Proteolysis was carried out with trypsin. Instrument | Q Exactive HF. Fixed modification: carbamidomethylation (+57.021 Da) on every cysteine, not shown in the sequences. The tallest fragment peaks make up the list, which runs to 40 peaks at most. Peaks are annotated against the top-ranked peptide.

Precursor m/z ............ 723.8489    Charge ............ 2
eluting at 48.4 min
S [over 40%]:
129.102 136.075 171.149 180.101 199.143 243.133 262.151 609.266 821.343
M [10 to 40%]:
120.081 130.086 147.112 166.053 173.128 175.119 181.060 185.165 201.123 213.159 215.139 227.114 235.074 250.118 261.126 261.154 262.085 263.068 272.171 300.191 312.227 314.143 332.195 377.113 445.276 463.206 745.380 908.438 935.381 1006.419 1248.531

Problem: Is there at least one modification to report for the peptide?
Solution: No modifications to list.

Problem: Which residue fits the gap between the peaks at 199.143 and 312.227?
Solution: Observed difference: 113.084. Matching residue: leucine or isoleucine (L/I). Residue mass: 113.084.

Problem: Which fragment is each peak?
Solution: 199.14 is b2, 171.15 is a2, 262.15 is y2, 821.34 is y7, 609.27 is y5, 175.12 is y1, 1006.42 is y9, 935.38 is y8, 1248.53 is y11, 312.23 is b3

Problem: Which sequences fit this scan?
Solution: VVLEANPDMTDSR 99%

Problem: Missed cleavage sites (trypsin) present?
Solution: There are none.